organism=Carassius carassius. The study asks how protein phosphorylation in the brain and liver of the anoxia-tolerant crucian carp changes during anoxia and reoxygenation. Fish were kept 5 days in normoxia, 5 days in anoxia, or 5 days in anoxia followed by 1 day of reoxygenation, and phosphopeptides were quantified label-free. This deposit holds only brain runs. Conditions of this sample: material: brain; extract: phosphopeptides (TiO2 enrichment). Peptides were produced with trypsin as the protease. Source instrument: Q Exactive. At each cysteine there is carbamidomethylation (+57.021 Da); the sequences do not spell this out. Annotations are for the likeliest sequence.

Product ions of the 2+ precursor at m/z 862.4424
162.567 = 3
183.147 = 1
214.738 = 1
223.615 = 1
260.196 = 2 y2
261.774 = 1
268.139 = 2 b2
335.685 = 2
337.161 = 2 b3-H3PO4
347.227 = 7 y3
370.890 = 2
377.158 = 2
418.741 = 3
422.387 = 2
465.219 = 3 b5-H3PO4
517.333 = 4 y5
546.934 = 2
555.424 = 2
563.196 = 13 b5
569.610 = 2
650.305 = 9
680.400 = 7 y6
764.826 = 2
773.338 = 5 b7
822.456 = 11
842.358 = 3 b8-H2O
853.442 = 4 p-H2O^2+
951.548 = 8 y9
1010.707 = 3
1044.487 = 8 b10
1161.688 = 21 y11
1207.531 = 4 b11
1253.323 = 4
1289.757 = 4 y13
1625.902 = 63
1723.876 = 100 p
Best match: [Gln->pyro-Glu]-QRS[Phospho]GAPISALYGLSLK
Match probability: 0.99
Elemental formula: C74H123N20O25P | Theoretical neutral mass: 1722.8706 Da | Precursor error: -0.2 ppm | Share of listed intensity explained: 63% | Cleavages seen: 8 of 15 | Stretches of unproven order: Q1-R2, G4-A5, P6-I7, S8-L10, G12-L13, L15-K16